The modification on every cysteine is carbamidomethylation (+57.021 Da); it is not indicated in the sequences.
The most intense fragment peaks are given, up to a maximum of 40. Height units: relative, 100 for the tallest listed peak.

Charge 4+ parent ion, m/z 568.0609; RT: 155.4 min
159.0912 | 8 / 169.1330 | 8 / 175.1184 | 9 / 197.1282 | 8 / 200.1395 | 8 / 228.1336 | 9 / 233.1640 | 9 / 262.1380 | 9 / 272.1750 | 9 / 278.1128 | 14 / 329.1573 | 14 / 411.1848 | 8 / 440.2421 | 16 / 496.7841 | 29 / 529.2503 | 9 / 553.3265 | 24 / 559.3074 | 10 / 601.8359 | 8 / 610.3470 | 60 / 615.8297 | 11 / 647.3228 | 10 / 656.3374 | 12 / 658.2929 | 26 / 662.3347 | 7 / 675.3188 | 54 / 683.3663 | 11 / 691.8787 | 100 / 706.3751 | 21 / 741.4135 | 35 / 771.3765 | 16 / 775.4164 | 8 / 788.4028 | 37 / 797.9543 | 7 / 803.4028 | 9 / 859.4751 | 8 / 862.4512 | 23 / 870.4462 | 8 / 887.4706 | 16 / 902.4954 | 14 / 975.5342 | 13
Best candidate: QNRFEIVYNLLSLRFNSR
Estimated confidence: 99%
Molecular formula: C102H161N31O28; Mass error: +0.8 ppm; Matched intensity: 81%; Source protein: NADH dehydrogenase [ubiquinone] iron-sulfur protein 3, mitochondrial (Ndufs3, Q9DCT2); Protein positions: 122-139; Species: Mus musculus; Measured neutral mass: 2268.214 Da
Labelled peaks:
159.0912 | 8 (none) / 169.1330 | 8 (none) / 175.1184 | 9 (y1) / 197.1282 | 8 (none) / 200.1395 | 8 (int(NL-CO)) / 228.1336 | 9 (int(NL)) / 233.1640 | 9 (none) / 262.1380 | 9 (none) / 272.1750 | 9 (none) / 278.1128 | 14 (int(YN)) / 329.1573 | 14 (b5-H2O^2) / 411.1848 | 8 (none) / 440.2421 | 16 (y7^2) / 496.7841 | 29 (y8^2) / 529.2503 | 9 (b4-NH3) / 553.3265 | 24 (y9^2) / 559.3074 | 10 (none) / 601.8359 | 8 (y10-NH3^2) / 610.3470 | 60 (y10^2) / 615.8297 | 11 (none) / 647.3228 | 10 (a5) / 656.3374 | 12 (none) / 658.2929 | 26 (b5-NH3) / 662.3347 | 7 (y5-NH3) / 675.3188 | 54 (b5) / 683.3663 | 11 (y11-NH3^2) / 691.8787 | 100 (y11^2) / 706.3751 | 21 (none) / 741.4135 | 35 (y12^2) / 771.3765 | 16 (b6-NH3) / 775.4164 | 8 (y6-NH3) / 788.4028 | 37 (b6) / 797.9543 | 7 (y13^2) / 803.4028 | 9 (none) / 859.4751 | 8 (a7) / 862.4512 | 23 (y7-NH3) / 870.4462 | 8 (b7-NH3) / 887.4706 | 16 (b7) / 902.4954 | 14 (none) / 975.5342 | 13 (y8-NH3)

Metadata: Species sampled: Mus musculus. Sample details: genotype: wild type. The proteins had been digested by trypsin. The instrument was Q Exactive Plus, and the fragmentation method was HCD.